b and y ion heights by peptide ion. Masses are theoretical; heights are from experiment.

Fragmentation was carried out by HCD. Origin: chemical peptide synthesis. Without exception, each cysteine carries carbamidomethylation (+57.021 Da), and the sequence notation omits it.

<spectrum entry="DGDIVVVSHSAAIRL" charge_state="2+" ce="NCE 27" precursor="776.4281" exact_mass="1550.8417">
<mz_values>132.102 288.083 288.203 401.167 401.287 427.746 472.324 477.280 500.235 526.814 543.361 576.348 599.304 630.393 632.890 690.404 698.372 710.881 718.915 767.452 785.404 854.484 922.463 953.553 1009.495 1052.621 1080.532 1151.690 1264.653</mz_values>
<intensity_values>2 45 9 65 5 4 8 9 63 34 10 34 40 25 19 3 12 9 14 57 5 100 4 89 5 88 3 35 3</intensity_values>
<assignment>"y1" "b3" "y2" "b4" "y3" "y8^2" "y4" "y9^2" "b5" "y10^2" "y5" "y11^2" "b6" "y6" "y12^2" "y13^2" "b7" "b14^2" "y14^2" "y7" "b8" "y8" "b9" "y9" "b10" "y10" "b11" "y11" "b13"</assignment>
</spectrum>

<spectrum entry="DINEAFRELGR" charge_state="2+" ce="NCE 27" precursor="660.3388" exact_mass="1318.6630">
<mz_values>175.119 229.118 232.140 343.161 345.224 389.222 424.741 472.204 474.267 489.262 543.241 546.283 602.825 777.437 846.410 975.453 1088.537 1145.559</mz_values>
<intensity_values>10 5 3 4 17 1 16 3 4 2 2 6 100 1 2 9 3 5</intensity_values>
<assignment>"y1" "b2" "y2" "b3" "y3" "y6^2" "y7^2" "b4" "y4" "y8^2" "b5" "y9^2" "y10^2" "y6" "b7" "b8" "b9" "b10"</assignment>
</spectrum>

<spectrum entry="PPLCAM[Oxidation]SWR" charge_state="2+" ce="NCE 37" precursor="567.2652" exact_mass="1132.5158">
<mz_values>175.119 195.113 308.197 361.198 413.670 448.230 468.228 470.212 518.739 539.265 595.266 666.303 686.300 773.332 826.333 939.418 1036.470</mz_values>
<intensity_values>58 25 19 26 7 36 14 3 39 9 15 38 3 3 100 53 40</intensity_values>
<assignment>"y1" "b2" "b3" "y2" "y6^2" "y3" "b4" "y7^2" "y8^2" "b5" "y4" "y5" "b6" "b7" "y6" "y7" "y8"</assignment>
</spectrum>

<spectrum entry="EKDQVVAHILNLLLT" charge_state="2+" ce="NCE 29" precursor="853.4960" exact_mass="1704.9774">
<mz_values>120.066 233.150 258.145 346.234 373.172 454.235 501.230 510.777 567.319 600.299 624.341 680.883 699.367 737.425 770.404 793.967 907.463 936.588 1007.625 1020.547 1106.693 1133.631 1247.674 1333.820 1360.758 1473.842</mz_values>
<intensity_values>2 17 5 2 7 16 5 15 13 6 79 100 6 54 7 19 13 2 1 15 3 12 9 2 12 9</intensity_values>
<assignment>"y1" "y2" "b2" "y3" "b3" "b8^2" "b4" "b9^2" "b10^2" "b5" "b11^2" "b12^2" "b6" "b13^2" "b7" "b14^2" "b8" "y8" "y9" "b9" "y10" "b10" "b11" "y12" "b12" "b13"</assignment>
</spectrum>

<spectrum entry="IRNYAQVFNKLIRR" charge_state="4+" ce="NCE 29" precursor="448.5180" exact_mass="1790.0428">
<mz_values>175.119 192.621 222.656 270.192 274.153 279.198 309.672 316.203 331.220 343.245 349.226 373.701 384.235 391.912 400.267 415.591 423.235 473.801 523.335 547.299 559.994 587.364 618.336 622.883 685.483 746.394 845.463</mz_values>
<intensity_values>10 1 1 2 10 1 11 6 1 3 7 7 17 2 15 2 1 98 100 43 6 85 32 8 1 18 2</intensity_values>
<assignment>"y1" "b3^2" "y3^2" "b2" "b4^2" "y4^2" "b5^2" "y7^3" "y2" "y5^2" "y8^3" "b6^2" "b3" "y9^3" "y6^2" "y10^3" "b7^2" "y7^2" "y8^2" "b4" "y13^3" "y9^2" "b5" "y10^2" "y5" "b6" "b7"</assignment>
</spectrum>

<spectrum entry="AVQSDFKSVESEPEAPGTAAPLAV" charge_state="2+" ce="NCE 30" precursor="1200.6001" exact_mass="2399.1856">
<mz_values>171.113 189.123 299.171 302.207 399.260 470.297 501.230 648.299 776.394 796.456 863.426 867.493 930.437 962.494 1091.537 1093.589 1178.569 1307.611 1533.707 1604.744 1930.903</mz_values>
<intensity_values>3 8 10 8 100 18 12 15 7 48 13 7 2 12 14 14 6 31 6 20 2</intensity_values>
<assignment>"b2" "y2" "b3" "y3" "y4" "y5" "b5" "b6" "b7" "y9" "b8" "y10" "b18^2" "b9" "b10" "y12" "b11" "b12" "b14" "b15" "b19"</assignment>
</spectrum>

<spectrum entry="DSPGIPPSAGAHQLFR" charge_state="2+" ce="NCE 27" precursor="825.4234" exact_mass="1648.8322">
<mz_values>175.119 357.140 470.225 542.288 590.815 724.394 767.910 828.448 899.485 986.517 1083.569 1180.622</mz_values>
<intensity_values>1 17 10 4 100 12 1 2 2 1 5 75</intensity_values>
<assignment>"y1" "b4" "b5" "y10^2" "y11^2" "y14^2" "y15^2" "y7" "y8" "y9" "y10" "y11"</assignment>
</spectrum>

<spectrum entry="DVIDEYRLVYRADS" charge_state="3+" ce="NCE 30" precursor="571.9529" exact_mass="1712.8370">
<mz_values>106.050 215.103 221.077 306.143 328.187 448.215 490.270 571.801 611.278 636.323 693.836 710.347 747.391 750.378 804.904 823.431</mz_values>
<intensity_values>1 14 1 1 1 1 1 15 2 15 51 1 1 100 1 1</intensity_values>
<assignment>"y1" "b2" "y2" "y5^2" "b3" "y4" "y8^2" "y9^2" "y5" "y10^2" "y11^2" "y6" "b12^2" "y12^2" "b13^2" "y7"</assignment>
</spectrum>

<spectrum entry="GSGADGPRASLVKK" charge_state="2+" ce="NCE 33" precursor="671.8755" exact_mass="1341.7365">
<mz_values>145.061 147.113 273.119 275.208 374.276 388.146 478.306 598.823 856.391 955.605 969.475 1068.543 1196.638</mz_values>
<intensity_values>3 38 10 49 13 7 80 7 8 9 28 100 32</intensity_values>
<assignment>"b2" "y1" "b4" "y2" "y3" "b5" "y9^2" "b13^2" "b10" "y9" "b11" "b12" "b13"</assignment>
</spectrum>

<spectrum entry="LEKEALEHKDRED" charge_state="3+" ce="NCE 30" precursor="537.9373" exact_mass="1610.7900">
<mz_values>243.134 331.659 371.229 400.188 419.188 464.710 521.252 534.215 556.770 571.309 621.291 662.310 685.339 749.860 799.369 813.435 928.412 1112.533</mz_values>
<intensity_values>23 2 2 26 4 3 3 12 13 3 40 14 100 45 8 3 3 3</intensity_values>
<assignment>"b2" "y5^2" "b3" "y6^2" "y3" "y7^2" "y8^2" "y4" "y9^2" "b5" "y10^2" "y5" "y11^2" "y12^2" "y6" "b7" "y7" "y9"</assignment>
</spectrum>

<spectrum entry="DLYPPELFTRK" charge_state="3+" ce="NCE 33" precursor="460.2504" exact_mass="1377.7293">
<mz_values>147.113 229.118 276.169 303.214 332.711 392.182 397.232 404.262 445.758 489.234 494.285 551.330 575.816 664.414 793.457 890.509 987.562</mz_values>
<intensity_values>5 17 1 1 1 1 1 3 40 1 100 7 5 9 6 35 1</intensity_values>
<assignment>"y1" "b2" "y4^2" "y2" "y5^2" "b3" "y6^2" "y3" "y7^2" "b4" "y8^2" "y4" "y9^2" "y5" "y6" "y7" "y8"</assignment>
</spectrum>

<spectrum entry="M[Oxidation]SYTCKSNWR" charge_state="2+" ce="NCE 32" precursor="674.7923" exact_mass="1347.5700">
<mz_values>175.119 235.075 361.198 398.138 425.703 475.241 476.227 499.186 557.759 562.273 601.275 690.368 850.399 951.447 1114.510 1201.542</mz_values>
<intensity_values>42 54 13 31 16 18 25 7 48 89 27 44 76 100 44 30</intensity_values>
<assignment>"y1" "b2" "y2" "b3" "y6^2" "y3" "y7^2" "b4" "y8^2" "y4" "y9^2" "y5" "y6" "y7" "y8" "y9"</assignment>
</spectrum>

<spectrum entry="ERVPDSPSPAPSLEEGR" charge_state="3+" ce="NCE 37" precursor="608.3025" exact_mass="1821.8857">
<mz_values>175.119 232.140 286.151 342.669 361.183 385.219 391.196 394.201 429.719 434.712 478.246 482.272 483.238 490.226 518.757 567.283 597.299 603.310 684.331 690.342 769.378 781.384 787.394 858.432 868.416 955.484 965.469 1036.506 1042.516</mz_values>
<intensity_values>5 12 6 1 11 6 3 36 1 2 1 1 2 12 1 1 35 19 39 38 6 2 100 15 32 31 1 9 5</intensity_values>
<assignment>"y1" "y2" "b2" "b6^2" "y3" "b3" "b7^2" "y7^2" "y8^2" "b8^2" "y9^2" "b4" "b9^2" "y4" "b10^2" "b11^2" "b5" "y5" "b6" "y6" "y15^2" "b7" "y7" "y8" "b8" "y9" "b9" "b10" "y10"</assignment>
</spectrum>